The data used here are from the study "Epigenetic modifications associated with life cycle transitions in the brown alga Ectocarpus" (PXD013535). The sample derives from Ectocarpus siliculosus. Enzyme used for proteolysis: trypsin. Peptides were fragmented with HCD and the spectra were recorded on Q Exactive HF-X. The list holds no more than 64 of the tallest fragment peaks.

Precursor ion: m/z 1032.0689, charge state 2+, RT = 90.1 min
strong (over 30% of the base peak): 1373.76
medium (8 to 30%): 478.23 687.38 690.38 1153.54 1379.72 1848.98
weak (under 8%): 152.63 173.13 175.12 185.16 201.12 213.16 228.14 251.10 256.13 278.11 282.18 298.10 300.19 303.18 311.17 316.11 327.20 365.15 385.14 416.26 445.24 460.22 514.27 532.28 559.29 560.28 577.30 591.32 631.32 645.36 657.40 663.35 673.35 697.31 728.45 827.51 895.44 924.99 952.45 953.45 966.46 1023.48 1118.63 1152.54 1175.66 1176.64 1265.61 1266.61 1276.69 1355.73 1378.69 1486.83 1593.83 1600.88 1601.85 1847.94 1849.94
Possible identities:
- VLSYNLPTGSGFVAGALLGAR [confident, 99%]
Mods: none | Calculated monoisotopic mass: 2062.1211 Da | Precursor mass error: +1.0 ppm | Measured neutral mass: 2062.123 Da | Order taken from the database: V1-L2, S10-F12, G15-L17, G19-A20
Assigned peaks: 173.13 is internal LS-CO, 175.12 is y1, 185.16 is a2, 201.12 is internal LS, 213.16 is b2, 228.14 is internal NL, 251.10 is internal SY, 256.13 is internal PTG, 278.11 is internal YN, 282.18 is b3-H2O, 300.19 is b3, 303.18 is y3, 365.15 is internal SYN, 416.26 is y4, 445.24 is b4-H2O, 478.23 is internal LSYN, 559.29 is b5-H2O, 560.28 is b5-NH3, 577.30 is b5, 657.40 is y7, 687.38 is y15++, 690.38 is b6, 728.45 is y8, 827.51 is y9, 1118.63 is y12, 1175.66 is y13, 1276.69 is y14, 1355.73 is y15-H2O, 1373.76 is y15, 1486.83 is y16, 1600.88 is y17
Likely also present: EGESIQAALDAASPGTTILIEAGTYHEAFK, 3+, precursor 1030.85. Ions: 316.11 is b3, 631.32 is y5, 895.44 is y7, 952.45 is y8